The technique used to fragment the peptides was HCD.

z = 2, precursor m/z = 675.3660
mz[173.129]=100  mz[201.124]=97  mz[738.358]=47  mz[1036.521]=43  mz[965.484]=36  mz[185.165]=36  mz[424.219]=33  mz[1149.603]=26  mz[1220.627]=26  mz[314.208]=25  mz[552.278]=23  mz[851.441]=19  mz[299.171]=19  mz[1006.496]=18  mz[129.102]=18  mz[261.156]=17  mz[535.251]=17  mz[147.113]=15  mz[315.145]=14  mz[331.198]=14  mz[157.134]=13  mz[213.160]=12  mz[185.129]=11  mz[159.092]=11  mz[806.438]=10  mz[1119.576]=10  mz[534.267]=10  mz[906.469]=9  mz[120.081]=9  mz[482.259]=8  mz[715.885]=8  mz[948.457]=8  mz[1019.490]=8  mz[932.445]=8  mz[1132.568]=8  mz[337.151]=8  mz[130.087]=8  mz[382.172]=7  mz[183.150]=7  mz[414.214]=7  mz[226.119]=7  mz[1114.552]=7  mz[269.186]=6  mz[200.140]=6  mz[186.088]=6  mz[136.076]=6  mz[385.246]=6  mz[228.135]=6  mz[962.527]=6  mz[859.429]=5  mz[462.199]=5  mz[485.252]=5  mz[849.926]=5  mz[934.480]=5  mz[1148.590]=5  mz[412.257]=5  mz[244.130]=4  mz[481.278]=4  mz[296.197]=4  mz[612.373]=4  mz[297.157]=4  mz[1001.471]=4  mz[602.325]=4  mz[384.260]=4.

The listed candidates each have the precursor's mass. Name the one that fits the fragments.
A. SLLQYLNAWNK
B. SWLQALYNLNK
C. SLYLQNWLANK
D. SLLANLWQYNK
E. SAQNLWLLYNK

Choice D, SLLANLWQYNK.

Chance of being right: 0.99
Matched peaks: 129.102 = y1-H2O+; 130.087 = y1-NH3+; 136.076 = immonium Y; 147.113 = y1+; 157.134 = internal LA-CO; 159.092 = immonium W; 173.129 = a2+; 185.129 = internal LA; 186.088 = internal AN; 200.140 = internal NL-CO; 201.124 = b2+; 228.135 = internal NL; 244.130 = y2-NH3+; 261.156 = y2+; 296.197 = b3-H2O+; 299.171 = internal LAN; 314.208 = b3+; 315.145 = internal WQ; 385.246 = b4+; 412.257 = internal LLAN; 414.214 = internal NLW; 424.219 = y3+; 481.278 = b5-H2O+; 482.259 = b5-NH3+; 485.252 = internal ANLW; 534.267 = y4-H2O+; 535.251 = y4-NH3+; 552.278 = y4+; 612.373 = b6+; 738.358 = y5+; 851.441 = y6+; 948.457 = y7-NH3+; 965.484 = y7+; 1019.490 = y8-NH3+; 1036.521 = y8+; 1149.603 = y9+